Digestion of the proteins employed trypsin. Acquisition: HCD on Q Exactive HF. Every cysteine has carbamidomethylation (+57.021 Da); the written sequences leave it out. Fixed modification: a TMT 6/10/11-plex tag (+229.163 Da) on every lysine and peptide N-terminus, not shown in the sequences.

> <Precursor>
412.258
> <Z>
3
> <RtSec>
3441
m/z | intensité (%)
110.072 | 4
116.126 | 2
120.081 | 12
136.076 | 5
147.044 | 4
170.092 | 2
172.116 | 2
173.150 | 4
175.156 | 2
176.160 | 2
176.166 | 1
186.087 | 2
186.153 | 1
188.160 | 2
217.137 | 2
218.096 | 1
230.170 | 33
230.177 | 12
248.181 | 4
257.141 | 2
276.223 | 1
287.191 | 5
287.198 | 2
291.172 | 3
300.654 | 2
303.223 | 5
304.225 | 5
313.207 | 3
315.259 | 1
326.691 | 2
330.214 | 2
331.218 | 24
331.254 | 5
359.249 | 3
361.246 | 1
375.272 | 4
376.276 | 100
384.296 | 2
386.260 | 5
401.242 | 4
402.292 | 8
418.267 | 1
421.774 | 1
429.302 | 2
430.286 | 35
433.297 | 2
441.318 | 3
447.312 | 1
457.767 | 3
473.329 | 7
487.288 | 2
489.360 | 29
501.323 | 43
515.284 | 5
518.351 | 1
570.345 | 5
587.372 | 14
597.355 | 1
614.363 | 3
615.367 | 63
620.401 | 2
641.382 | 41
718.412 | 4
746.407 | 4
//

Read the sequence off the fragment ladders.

At charge 3+, a precursor m/z of 412.258 gives a neutral mass of 1233.752 Da.

We read the y series from the C-terminus, starting from water plus a proton (19.018):
y1 376.276: +357.258 = K(+229.16)
y2 489.360: +113.084 = L/I
y3 620.401: +131.041 = M
Remaining mass between the last y ion and MH+: 614.36 = a gap of unknown composition

Take a proton (1.007) as the start and read the b series from the N-terminus:
b1 331.218: +330.211 = T with the terminal +229.16
b2 430.286: +99.068 = V
b3 501.323: +71.037 = A
b4 615.367: +114.044 = N
b5 746.407: +131.040 = M
Step from the final b ion to the whole peptide (MH+ - H2O): 470.34 = a gap that may be K(+229.16) + L/I (this step gives no order)

The peptide comes out as TVANMIK, calculated mass 1233.752 Da. The masses do not tell L from I, so that choice is not read from the ladders.

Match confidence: almost certain
Peak identities: y1 376.276, b4 615.367, b3 501.323, b2 430.286, cleaved tag 230.170, y2 489.360, b1 331.218, a4 587.372, a2 402.292, a3 473.329, a1 303.223, b5 746.407, a5 718.412, y1-NH3 359.249, y3 620.401, internal-AN 186.087, b4-H2O 597.355